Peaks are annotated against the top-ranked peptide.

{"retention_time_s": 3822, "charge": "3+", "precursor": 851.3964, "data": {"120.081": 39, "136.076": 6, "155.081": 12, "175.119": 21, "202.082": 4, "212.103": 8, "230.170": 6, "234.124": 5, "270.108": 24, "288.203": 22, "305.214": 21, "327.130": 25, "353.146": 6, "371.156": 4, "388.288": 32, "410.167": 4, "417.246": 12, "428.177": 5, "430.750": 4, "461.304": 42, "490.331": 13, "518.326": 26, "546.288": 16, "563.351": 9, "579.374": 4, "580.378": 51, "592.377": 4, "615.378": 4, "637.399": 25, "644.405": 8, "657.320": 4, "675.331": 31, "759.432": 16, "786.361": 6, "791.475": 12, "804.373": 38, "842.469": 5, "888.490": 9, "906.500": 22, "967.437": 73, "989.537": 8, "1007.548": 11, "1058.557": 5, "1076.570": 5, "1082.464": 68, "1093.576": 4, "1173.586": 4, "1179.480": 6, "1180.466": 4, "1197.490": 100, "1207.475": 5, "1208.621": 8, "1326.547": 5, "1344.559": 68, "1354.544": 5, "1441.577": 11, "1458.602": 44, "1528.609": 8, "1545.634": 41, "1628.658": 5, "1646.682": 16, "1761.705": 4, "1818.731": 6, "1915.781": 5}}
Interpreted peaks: y1 +R = 175.119 | y2 +I = 288.203 | y3 +E = 417.246 | y4 +E = 546.288 | y5 +E = 675.331 | y6 +E = 804.373 | y7 +Y = 967.437 | y8 +D = 1082.464 | y9 +D = 1197.490 | y10 +F = 1344.559 | y11 +N = 1458.602 | y12 +S = 1545.634 | y13 +T = 1646.682 | y14 +D = 1761.705 | y15 +G = 1818.731 | y16 +P = 1915.781 | b2 +FK[TMTpro] = 580.378 | b3 +G = 637.399 | b5 +PG = 791.475 | b6 +D = 906.500 | b7 +T = 1007.548 | b9 +SN = 1208.621 | y5-H2O = 657.320 | y6-H2O = 786.361 | y9-H2O = 1179.480 | y9-NH3 = 1180.466 | y10-H2O = 1326.547 | y11-NH3 = 1441.577 | y12-NH3 = 1528.609 | y13-H2O = 1628.658 | b2-NH3 = 563.351 | b6-H2O = 888.490 | b7-H2O = 989.537 | b8-H2O = 1076.570 | internal GP = 155.081 | internal SN = 202.082 | internal GPG = 212.103 | internal PGD = 270.108 | internal GPGD = 327.130 | internal PGDT = 371.156 | internal K[TMTpro]G = 490.331 | internal K[TMTpro]GPG = 644.405 | F immonium = 120.081 | Y immonium = 136.076 | tag ion = 305.214
Putative IDs:
1. FK[TMTpro]GPGDTSNFDDYEEEEIR, probability 0.99
Modifications: a TMTpro tag on K2
Molecular formula: C105[13C]7H163N25[15N]2O41
Calculated mass: 2551.1675 Da
Precursor mass error: -0.1 ppm
Share of listed intensity explained: 84%
Cleavages seen: 17 of 18
Source protein: cAMP-dependent protein kinase catalytic subunit alpha (Prkaca, P27791)
Order not fixed by the main ion series: F1-K2

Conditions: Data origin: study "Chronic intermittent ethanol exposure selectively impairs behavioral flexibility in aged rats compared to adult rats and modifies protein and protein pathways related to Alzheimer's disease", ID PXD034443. Sample organism: Rattus norvegicus. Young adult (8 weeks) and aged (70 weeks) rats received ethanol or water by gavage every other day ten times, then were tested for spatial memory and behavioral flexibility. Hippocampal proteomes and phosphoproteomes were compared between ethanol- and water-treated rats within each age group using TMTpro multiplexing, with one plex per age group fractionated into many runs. Sample conditions: material: hippocampus; time: young adult (8 weeks old at start); tmt mix: ethanol gavage and water gavage rats; fraction: 7. The protein sample was treated with trypsin for digestion. Note that the instrument was Q Exactive HF.